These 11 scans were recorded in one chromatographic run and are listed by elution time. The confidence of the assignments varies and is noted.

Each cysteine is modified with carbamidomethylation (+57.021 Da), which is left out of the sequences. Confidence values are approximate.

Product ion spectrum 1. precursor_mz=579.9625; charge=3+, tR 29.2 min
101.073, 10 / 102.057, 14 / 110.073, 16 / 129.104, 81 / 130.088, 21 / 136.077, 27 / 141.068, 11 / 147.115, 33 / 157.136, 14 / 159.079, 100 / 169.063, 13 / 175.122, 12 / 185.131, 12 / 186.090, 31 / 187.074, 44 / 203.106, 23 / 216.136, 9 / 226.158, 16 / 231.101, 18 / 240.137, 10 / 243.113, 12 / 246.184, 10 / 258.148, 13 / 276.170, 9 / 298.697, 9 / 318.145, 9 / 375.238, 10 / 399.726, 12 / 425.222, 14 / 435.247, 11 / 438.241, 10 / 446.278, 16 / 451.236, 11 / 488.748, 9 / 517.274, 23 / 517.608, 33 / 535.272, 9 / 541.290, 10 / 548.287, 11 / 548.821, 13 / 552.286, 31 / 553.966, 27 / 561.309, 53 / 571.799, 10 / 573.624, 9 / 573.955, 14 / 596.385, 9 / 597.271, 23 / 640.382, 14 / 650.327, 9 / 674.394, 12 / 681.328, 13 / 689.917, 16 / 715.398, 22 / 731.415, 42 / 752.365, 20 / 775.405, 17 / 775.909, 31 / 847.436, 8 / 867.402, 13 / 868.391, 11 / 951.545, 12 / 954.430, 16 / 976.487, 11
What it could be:
1) DAPKKELSDAENYQK via the M+2 peak [confident]
Fragment assignments: {"147.115": "y1", "438.241": "y3", "552.286": "y4", "681.328": "y5", "752.365": "y6", "867.402": "y7", "954.430": "y8", "775.405": "y13^2", "517.274": "y13^3", "187.074": "b2", "435.247": "b8^2", "129.104": "y1-18", "130.088": "y1-17", "258.148": "y2-17", "169.063": "b2-18", "159.079": "a2", "573.624": "p-17^3", "596.385": "internal-PKKEL", "101.073": "immonium Q", "102.057": "immonium E", "136.077": "immonium Y", "517.608": "y13^3+i", "573.955": "p-17^3+i", "775.909": "y13^2+i"}

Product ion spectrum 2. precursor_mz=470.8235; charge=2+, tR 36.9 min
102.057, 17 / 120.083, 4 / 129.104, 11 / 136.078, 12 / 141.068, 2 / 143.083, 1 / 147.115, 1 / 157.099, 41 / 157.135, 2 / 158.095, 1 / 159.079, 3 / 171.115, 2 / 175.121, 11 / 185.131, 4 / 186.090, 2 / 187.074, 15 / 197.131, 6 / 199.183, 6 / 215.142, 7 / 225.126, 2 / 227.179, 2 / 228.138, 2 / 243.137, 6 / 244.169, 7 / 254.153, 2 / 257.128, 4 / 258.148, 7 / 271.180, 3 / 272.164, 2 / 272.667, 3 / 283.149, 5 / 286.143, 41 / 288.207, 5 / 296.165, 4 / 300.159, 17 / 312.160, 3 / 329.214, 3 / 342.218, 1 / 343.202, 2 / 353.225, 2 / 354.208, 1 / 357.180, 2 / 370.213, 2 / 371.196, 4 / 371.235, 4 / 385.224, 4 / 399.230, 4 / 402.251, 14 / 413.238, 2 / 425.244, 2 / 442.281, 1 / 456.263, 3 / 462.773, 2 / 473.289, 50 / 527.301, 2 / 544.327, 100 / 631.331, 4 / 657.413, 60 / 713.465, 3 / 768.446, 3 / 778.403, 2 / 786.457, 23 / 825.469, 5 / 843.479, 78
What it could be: no confident match

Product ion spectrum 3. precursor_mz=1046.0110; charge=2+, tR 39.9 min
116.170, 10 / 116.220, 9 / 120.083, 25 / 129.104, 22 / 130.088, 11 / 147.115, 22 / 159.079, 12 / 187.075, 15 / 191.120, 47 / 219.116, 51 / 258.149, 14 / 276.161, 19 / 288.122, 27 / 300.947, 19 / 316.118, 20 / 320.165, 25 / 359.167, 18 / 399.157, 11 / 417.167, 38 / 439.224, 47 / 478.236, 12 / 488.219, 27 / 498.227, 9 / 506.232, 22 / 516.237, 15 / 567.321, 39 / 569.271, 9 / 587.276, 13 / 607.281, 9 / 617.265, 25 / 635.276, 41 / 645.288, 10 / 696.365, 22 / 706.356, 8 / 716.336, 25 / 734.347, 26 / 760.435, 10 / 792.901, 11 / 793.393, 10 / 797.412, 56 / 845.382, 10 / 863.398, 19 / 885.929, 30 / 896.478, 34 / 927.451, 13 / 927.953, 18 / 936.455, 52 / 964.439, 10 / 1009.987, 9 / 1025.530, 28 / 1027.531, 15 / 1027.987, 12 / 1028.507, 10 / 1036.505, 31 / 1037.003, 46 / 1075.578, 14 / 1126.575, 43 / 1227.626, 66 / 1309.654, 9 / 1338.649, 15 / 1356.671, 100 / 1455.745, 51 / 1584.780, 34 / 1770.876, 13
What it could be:
1) AFTGEEVETTEVTEKYEK via the M+1 peak [confident]
Fragment assignments: {"147.115": "y1", "276.161": "y2", "439.224": "y3", "567.321": "y4", "696.365": "y5", "797.412": "y6", "896.478": "y7", "1025.530": "y8", "1126.575": "y9", "1227.626": "y10", "1356.671": "y11", "1455.745": "y12", "1584.780": "y13", "792.901": "y13^2", "885.929": "y15^2", "936.455": "y16^2", "1009.987": "y17^2", "219.116": "b2", "320.165": "b3", "506.232": "b5", "635.276": "b6", "734.347": "b7", "863.398": "b8", "964.439": "b9", "129.104": "y1-18", "130.088": "y1-17", "258.149": "y2-18", "1338.649": "y11-18", "927.451": "y16-18^2", "488.219": "b5-18", "617.265": "b6-18", "716.336": "b7-18", "845.382": "b8-18", "191.120": "a2", "478.236": "a5", "607.281": "a6", "1036.505": "p-18^2", "1037.003": "p-17^2", "159.079": "internal-TG", "187.075": "internal-GE", "288.122": "internal-TGE", "316.118": "internal-GEE", "417.167": "internal-TGEE", "120.083": "immonium F", "927.953": "y16-18^2+i"}

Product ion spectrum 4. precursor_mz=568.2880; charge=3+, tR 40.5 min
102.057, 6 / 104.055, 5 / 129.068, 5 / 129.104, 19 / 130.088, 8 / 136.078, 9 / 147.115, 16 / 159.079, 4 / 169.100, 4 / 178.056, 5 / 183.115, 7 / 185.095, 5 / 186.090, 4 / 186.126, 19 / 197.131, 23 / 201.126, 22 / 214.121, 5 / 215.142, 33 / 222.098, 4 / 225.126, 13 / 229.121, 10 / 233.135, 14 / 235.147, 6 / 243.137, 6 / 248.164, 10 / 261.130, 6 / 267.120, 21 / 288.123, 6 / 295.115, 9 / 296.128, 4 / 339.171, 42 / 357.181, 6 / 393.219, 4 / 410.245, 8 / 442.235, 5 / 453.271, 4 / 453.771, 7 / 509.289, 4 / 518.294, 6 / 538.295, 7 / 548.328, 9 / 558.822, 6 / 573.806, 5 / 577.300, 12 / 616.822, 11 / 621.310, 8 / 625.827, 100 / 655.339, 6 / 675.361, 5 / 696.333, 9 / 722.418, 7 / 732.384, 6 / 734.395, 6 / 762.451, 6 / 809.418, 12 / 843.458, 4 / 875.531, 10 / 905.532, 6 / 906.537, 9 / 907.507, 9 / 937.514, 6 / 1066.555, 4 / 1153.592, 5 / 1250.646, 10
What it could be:
1) MYVYTTTGTHPYLR [leaning]
Fragment assignments: {"548.328": "y4", "843.458": "y7", "573.806": "y10^2", "655.339": "y11^2", "295.115": "b2", "267.120": "a2", "104.055": "immonium M", "136.078": "immonium Y"}

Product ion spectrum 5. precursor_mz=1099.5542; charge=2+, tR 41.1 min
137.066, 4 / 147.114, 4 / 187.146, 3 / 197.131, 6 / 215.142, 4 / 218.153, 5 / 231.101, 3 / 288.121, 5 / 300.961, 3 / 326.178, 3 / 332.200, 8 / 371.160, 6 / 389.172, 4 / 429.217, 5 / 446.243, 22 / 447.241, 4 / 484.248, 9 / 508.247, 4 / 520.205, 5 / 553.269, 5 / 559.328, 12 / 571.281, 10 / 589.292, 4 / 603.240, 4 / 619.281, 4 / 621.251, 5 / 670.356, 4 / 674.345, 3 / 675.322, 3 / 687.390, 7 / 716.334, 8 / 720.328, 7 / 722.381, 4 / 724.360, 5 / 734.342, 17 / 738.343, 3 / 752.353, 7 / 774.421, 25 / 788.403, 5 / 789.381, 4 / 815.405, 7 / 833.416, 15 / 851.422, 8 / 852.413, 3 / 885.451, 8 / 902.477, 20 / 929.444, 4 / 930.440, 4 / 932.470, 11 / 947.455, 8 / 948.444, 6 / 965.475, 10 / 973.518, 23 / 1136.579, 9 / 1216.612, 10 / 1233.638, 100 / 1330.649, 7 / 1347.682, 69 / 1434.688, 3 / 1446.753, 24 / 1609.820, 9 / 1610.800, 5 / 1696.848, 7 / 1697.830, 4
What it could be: unassigned

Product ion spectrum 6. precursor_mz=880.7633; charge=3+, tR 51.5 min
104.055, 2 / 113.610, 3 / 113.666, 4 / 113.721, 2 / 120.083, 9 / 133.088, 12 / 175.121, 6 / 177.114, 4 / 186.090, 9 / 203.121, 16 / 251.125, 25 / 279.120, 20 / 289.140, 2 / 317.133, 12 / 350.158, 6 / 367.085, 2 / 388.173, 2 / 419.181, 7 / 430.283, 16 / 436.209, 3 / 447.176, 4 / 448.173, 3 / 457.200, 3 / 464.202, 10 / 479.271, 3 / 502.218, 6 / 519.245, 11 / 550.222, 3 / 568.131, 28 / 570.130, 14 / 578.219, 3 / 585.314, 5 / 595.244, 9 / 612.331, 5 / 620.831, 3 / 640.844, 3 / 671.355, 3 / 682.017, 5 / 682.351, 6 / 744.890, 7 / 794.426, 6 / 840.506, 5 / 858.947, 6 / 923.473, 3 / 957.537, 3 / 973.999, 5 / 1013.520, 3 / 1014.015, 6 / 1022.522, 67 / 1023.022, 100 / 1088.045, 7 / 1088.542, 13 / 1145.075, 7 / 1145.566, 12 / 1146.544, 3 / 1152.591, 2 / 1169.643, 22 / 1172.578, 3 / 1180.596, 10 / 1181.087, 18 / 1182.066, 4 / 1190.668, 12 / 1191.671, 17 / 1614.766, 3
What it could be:
1) FMANMPTEEVFTAPDANRADGVVR via the M+2 peak [confident]
Fragment assignments: {"175.121": "y1", "430.283": "y4", "957.537": "y9", "479.271": "y9^2", "585.314": "y11^2", "620.831": "y12^2", "671.355": "y13^2", "744.890": "y14^2", "794.426": "y15^2", "858.947": "y16^2", "923.473": "y17^2", "973.999": "y18^2", "1022.522": "y19^2", "1088.045": "y20^2", "279.120": "b2", "350.158": "b3", "464.202": "b4", "595.244": "b5", "1152.591": "y11-17", "1013.520": "y19-18^2", "1014.015": "y19-17^2", "447.176": "b4-17", "578.219": "b5-17", "251.125": "a2", "436.209": "a4", "317.133": "internal-MAN", "448.173": "internal-MANM", "457.200": "internal-PTEE", "104.055": "immonium M", "120.083": "immonium F", "1023.022": "y19^2+i", "1088.542": "y20^2+i"}

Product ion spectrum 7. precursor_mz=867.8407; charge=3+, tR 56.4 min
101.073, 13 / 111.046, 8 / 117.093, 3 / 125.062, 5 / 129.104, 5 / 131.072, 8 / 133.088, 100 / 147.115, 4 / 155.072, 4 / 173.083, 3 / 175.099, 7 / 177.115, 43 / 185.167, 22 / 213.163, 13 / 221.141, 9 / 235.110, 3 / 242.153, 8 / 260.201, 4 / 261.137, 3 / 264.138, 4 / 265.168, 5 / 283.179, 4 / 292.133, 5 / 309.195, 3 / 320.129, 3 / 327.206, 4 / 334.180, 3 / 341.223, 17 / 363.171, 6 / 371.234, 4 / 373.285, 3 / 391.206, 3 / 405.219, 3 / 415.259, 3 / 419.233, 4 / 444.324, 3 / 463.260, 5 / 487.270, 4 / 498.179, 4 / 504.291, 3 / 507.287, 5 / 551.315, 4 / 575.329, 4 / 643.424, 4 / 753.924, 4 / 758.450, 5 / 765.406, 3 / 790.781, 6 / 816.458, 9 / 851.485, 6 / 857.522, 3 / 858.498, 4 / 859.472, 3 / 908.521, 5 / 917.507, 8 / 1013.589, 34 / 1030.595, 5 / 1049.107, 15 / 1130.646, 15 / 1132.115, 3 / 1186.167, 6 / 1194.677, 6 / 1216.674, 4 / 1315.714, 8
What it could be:
1) VLQYAPITTGLKSEELVDQAALIK via the M+1 peak [confident]
Fragment assignments: {"147.115": "y1", "260.201": "y2", "373.285": "y3", "444.324": "y4", "643.424": "y6", "758.450": "y7", "857.522": "y8", "908.521": "y17^2", "1013.589": "y19^2", "1049.107": "y20^2", "1130.646": "y21^2", "1194.677": "y22^2", "213.163": "b2", "341.223": "b3", "504.291": "b4", "575.329": "b5", "129.104": "y1-18", "1186.167": "y22-17^2", "185.167": "a2", "363.171": "internal-QYA", "405.219": "internal-LQY", "101.073": "immonium Q"}

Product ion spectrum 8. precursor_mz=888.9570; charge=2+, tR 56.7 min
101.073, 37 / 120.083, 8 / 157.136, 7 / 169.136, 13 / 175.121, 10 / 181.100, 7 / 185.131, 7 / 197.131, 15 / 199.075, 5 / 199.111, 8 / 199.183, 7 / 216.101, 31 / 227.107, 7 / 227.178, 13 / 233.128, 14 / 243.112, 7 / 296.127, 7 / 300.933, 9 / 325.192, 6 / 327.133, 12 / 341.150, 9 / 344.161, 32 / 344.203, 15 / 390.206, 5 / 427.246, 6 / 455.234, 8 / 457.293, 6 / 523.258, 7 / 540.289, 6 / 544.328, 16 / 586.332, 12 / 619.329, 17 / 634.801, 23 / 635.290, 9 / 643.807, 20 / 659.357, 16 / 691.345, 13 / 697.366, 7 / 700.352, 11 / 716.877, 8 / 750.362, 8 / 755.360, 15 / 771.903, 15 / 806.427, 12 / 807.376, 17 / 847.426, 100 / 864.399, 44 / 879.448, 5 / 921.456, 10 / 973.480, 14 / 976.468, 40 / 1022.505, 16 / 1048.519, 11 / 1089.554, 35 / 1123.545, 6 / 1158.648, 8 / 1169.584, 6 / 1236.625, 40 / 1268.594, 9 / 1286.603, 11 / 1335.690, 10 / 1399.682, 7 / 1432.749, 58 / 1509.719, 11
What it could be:
1) TNQPVFLEPMPAFER via the M+1 peak [confident]
Fragment assignments: {"175.121": "y1", "619.329": "y5", "847.426": "y7", "976.468": "y8", "1089.554": "y9", "1236.625": "y10", "1335.690": "y11", "1432.749": "y12", "716.877": "y12^2", "216.101": "b2", "344.161": "b3", "540.289": "b5", "771.903": "y13-18^2", "199.075": "b2-17", "327.133": "b3-17", "523.258": "b5-17", "879.448": "p-18^2", "169.136": "internal-PV-28", "197.131": "internal-PV", "199.111": "internal-EP-28", "227.107": "internal-EP", "243.112": "internal-NQ", "325.192": "internal-QPV", "344.203": "internal-PVF", "390.206": "internal-FLE", "586.332": "internal-PVFLE", "101.073": "immonium Q", "120.083": "immonium F"}

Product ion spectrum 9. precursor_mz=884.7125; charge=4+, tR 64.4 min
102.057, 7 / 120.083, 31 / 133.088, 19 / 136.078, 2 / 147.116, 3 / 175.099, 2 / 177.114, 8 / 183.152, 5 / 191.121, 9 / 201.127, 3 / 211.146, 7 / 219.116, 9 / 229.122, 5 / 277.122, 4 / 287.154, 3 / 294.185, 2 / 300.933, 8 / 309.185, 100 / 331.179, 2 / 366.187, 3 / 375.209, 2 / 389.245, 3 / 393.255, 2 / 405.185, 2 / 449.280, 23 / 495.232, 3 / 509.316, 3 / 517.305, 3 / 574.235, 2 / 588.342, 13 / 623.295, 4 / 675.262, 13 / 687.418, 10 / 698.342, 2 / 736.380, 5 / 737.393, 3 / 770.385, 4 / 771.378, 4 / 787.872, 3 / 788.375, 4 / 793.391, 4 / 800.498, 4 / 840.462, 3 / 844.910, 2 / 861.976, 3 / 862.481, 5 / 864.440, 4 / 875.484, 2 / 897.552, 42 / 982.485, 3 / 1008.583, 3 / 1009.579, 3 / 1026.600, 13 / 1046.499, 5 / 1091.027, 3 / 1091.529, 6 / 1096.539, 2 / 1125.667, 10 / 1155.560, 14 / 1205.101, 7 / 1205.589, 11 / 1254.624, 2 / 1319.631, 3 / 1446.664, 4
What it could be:
1) AFFEQLGAPTHFKEYDLGEEVVEPLVAQLEK via the M+2 peak [confident]
Fragment assignments: {"147.116": "y1", "389.245": "y3", "517.305": "y4", "588.342": "y5", "687.418": "y6", "800.498": "y7", "897.552": "y8", "449.280": "y8^2", "1026.600": "y9", "1125.667": "y10", "219.116": "b2", "366.187": "b3", "495.232": "b4", "623.295": "b5", "736.380": "b6", "793.391": "b7", "864.440": "b8", "1091.027": "b19^2", "1155.560": "b20^2", "1205.101": "b21^2", "1254.624": "b22^2", "1008.583": "y9-18", "1009.579": "y9-17", "875.484": "y16-18^2", "191.121": "a2", "183.152": "internal-PL-28", "201.127": "internal-DL-28", "211.146": "internal-PL", "229.122": "internal-DL", "277.122": "internal-FE", "405.185": "internal-FEQ", "509.316": "internal-PLVAQ", "102.057": "immonium E", "120.083": "immonium F", "136.078": "immonium Y", "1091.529": "b19^2+i"}

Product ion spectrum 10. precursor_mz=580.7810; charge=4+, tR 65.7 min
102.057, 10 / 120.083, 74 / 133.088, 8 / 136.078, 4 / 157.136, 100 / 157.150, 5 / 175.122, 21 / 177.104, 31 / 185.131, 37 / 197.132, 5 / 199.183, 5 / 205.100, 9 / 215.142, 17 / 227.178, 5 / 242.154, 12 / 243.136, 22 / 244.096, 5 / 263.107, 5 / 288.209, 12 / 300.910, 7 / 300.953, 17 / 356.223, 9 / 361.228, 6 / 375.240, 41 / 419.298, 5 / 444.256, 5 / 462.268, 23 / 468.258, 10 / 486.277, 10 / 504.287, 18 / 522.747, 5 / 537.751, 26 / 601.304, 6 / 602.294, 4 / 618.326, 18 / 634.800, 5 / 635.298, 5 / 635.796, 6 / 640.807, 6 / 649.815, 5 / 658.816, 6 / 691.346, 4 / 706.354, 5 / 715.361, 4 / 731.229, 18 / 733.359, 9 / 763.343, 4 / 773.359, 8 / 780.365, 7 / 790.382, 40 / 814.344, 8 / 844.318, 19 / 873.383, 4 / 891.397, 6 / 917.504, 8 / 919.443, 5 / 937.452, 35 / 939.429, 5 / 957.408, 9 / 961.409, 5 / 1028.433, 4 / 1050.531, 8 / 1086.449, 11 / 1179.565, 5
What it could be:
1) ALGFGSDDQILEIFGDNESLR plus an aluminium ion in place of three protons (+23.958 Da), site not determined [fairly confident]
Fragment assignments: {"175.122": "y1", "288.209": "y2", "375.240": "y3", "504.287": "y4", "618.326": "y5", "733.359": "y6", "790.382": "y7", "937.452": "y8", "1050.531": "y9", "658.816": "y11^2", "715.361": "y12^2", "185.131": "b2", "242.154": "b3", "763.343": "b8", "891.397": "b9", "486.277": "y4-18", "601.304": "y5-17", "773.359": "y7-17", "919.443": "y8-18", "649.815": "y11-18^2", "706.354": "y12-18^2", "873.383": "b9-18", "157.136": "a2", "177.104": "internal-GF-28", "199.183": "internal-IL-28", "205.100": "internal-GF", "227.178": "internal-IL", "244.096": "internal-DQ", "102.057": "immonium E", "120.083": "immonium F"}

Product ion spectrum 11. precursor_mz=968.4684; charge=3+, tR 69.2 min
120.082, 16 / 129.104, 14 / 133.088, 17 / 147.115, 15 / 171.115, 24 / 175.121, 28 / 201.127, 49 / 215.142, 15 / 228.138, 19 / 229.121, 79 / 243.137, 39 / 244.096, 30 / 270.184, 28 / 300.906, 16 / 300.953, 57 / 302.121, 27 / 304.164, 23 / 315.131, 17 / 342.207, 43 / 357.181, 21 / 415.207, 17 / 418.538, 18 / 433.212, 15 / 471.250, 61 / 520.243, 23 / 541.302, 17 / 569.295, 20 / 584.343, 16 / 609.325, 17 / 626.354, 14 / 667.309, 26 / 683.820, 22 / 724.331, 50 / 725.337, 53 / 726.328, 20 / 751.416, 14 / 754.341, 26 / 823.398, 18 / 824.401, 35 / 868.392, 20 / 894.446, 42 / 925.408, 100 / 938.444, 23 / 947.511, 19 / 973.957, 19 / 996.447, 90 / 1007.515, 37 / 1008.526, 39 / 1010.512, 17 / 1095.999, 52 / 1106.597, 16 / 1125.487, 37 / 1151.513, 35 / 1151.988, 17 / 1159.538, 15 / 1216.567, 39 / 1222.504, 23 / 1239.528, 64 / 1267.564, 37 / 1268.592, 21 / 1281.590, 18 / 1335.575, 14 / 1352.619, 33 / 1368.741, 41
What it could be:
1) MSTLYDQALEDVALLNEAGNSFSEER via the M+1 peak [confident]
Fragment assignments: {"175.121": "y1", "304.164": "y2", "520.243": "y4", "667.309": "y5", "754.341": "y6", "868.392": "y7", "925.408": "y8", "996.447": "y9", "1125.487": "y10", "1239.528": "y11", "1352.619": "y12", "433.212": "b4", "1267.564": "b11", "1222.504": "y11-17", "1335.575": "y12-17", "302.121": "b3-18", "415.207": "b4-18", "315.131": "internal-DQA", "357.181": "internal-LNE", "120.082": "immonium F"}

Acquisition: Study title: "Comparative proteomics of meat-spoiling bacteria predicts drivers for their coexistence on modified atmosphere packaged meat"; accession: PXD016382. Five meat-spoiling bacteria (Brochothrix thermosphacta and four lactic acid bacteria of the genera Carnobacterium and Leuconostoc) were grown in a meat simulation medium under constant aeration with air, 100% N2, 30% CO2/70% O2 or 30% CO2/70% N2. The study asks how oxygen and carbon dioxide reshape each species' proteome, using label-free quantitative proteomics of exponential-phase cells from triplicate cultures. Sample details: material: bacterial cells; medium: meat simulation medium; time: exponential growth phase. The peptides come from proteins digested with trypsin. Measured on Q Exactive HF-X (HCD).